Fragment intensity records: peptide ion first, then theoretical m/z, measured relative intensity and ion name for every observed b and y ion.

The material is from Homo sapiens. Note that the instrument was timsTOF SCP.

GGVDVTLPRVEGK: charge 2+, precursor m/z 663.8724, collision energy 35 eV
1. 329.15;472 = b4
2. 333.18;376 = y3
3. 428.21;561 = b5
4. 685.40;999 = y6
5. 798.48;643 = y7
6. 899.53;493 = y8
7. 998.60;650 = y9

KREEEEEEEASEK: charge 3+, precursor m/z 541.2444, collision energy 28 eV
1. 336.67;774 = b5^2+
2. 363.19;999 = y3
3. 401.19;864 = b6^2+
4. 434.22;518 = y4
5. 465.71;466 = b7^2+
6. 530.23;856 = b8^2+
7. 543.29;871 = b4
8. 563.27;383 = y5
9. 594.75;894 = b9^2+
10. 630.27;518 = b10^2+
11. 672.33;466 = b5
12. 692.31;556 = y6
13. 738.31;917 = b12^2+
14. 801.37;338 = b6
15. 821.35;699 = y7
16. 930.42;390 = b7
17. 1079.44;608 = y9

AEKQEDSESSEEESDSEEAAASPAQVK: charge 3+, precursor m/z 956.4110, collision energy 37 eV
1. 246.18;999 = y2
2. 350.70;411 = y7^2+
3. 374.24;588 = y3
4. 542.33;708 = y5
5. 594.30;354 = y12^2+
6. 629.36;553 = y6
7. 675.27;602 = b12^2+
8. 700.40;652 = y7
9. 701.31;369 = b6
10. 771.44;510 = y8
11. 884.34;701 = b16^2+
12. 948.86;418 = b17^2+
13. 971.52;156 = y10
14. 975.92;468 = y19^2+
15. 1048.90;496 = b19^2+
16. 1084.42;730 = b20^2+
17. 1119.94;730 = b21^2+

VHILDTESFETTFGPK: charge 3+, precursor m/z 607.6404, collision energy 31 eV
1. 289.67;807 = b5^2+
2. 301.19;318 = y3
3. 340.19;946 = b6^2+
4. 350.22;516 = b3
5. 448.23;794 = b8^2+
6. 448.26;668 = y4
7. 463.30;959 = b4
8. 463.73;463 = y8^2+
9. 549.30;999 = y5
10. 578.33;490 = b5
11. 650.35;490 = y6
12. 679.38;834 = b6
13. 779.39;780 = y7
14. 808.42;410 = b7
15. 895.45;635 = b8
16. 926.46;483 = y8
17. 1013.49;417 = y9

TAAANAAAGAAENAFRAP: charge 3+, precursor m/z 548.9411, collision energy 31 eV
1. 315.17;202 = b4
2. 338.18;351 = y6^2+
3. 343.21;282 = y3
4. 429.21;233 = b5
5. 490.28;999 = y4
6. 500.25;279 = b6
7. 537.77;268 = y11^2+
8. 561.31;529 = y5
9. 571.28;240 = b7
10. 573.29;167 = y12^2+
11. 642.32;380 = b8
12. 675.36;418 = y6
13. 699.34;202 = b9
14. 770.38;341 = b10
15. 772.38;143 = y17^2+
16. 804.40;536 = y7
17. 875.44;94 = y8
18. 946.47;160 = y9
19. 970.46;240 = b12
20. 1003.50;303 = y10
21. 1074.53;261 = y11
22. 1084.50;73 = b13
23. 1216.61;289 = y13